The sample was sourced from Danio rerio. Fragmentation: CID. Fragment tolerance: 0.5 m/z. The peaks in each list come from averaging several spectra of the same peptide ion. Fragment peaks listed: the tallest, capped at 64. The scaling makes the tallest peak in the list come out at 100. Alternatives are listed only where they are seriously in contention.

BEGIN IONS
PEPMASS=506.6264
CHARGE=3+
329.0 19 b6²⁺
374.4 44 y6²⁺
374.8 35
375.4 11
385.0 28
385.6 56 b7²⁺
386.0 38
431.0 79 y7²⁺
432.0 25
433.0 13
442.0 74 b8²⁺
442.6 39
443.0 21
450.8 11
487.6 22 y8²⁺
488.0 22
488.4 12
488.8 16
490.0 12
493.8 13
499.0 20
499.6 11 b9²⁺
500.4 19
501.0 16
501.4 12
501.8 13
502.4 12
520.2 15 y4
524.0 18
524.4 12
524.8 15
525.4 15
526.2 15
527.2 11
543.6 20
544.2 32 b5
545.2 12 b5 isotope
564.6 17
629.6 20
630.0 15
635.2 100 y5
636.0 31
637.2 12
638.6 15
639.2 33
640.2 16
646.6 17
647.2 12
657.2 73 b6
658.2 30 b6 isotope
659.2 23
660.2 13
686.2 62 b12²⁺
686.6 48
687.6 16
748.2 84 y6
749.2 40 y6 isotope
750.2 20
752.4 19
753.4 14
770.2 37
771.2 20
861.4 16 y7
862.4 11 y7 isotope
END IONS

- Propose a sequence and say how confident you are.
  LSFPVILIDEMLK, 99%

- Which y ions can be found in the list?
  y4, y5, y6, y7 and y8.